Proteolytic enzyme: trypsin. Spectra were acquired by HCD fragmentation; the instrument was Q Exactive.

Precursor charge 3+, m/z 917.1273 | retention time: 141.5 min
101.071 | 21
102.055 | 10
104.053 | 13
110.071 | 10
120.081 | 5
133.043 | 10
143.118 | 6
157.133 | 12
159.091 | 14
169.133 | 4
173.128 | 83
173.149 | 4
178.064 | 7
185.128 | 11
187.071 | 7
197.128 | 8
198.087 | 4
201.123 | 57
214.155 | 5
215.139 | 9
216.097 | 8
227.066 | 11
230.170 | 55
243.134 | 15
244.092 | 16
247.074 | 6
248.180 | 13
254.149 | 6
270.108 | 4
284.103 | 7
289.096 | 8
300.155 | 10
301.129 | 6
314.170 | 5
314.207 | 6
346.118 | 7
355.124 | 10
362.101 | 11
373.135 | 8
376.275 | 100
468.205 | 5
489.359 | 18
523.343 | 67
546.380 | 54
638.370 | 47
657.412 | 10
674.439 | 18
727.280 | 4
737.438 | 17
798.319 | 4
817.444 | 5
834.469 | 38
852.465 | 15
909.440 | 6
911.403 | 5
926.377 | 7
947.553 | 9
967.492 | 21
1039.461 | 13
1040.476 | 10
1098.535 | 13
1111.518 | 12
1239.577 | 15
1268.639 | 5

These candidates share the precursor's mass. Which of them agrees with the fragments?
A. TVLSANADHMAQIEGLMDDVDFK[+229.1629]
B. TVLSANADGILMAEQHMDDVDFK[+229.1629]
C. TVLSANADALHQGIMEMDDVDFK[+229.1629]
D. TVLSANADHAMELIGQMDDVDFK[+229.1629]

Pick A, TVLSANADHMAQIEGLMDDVDFK[+229.1629]. The number of matched b and y ions is 14 for A, 9 for B, 9 for C and 11 for D.

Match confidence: 90%
Assignments:
y1	376.275
a2	173.128
y2	523.343
b2	201.123
tag ion	230.170
y3	638.370
imm. Q	101.071
y6	967.492
y4	737.438
b12	1239.577
internal IE	243.134
y5	852.465
imm. M	104.053
y7	1098.535
b11	1111.518
internal MDD	362.101
imm. H	110.071
internal IEG	300.155
imm. E	102.055
b10	1040.476
internal IE-CO	215.139
internal AD	187.071
b3	314.207
internal MD	247.074
b9	909.440
imm. F	120.081
y9	1268.639
internal HMAQ	468.205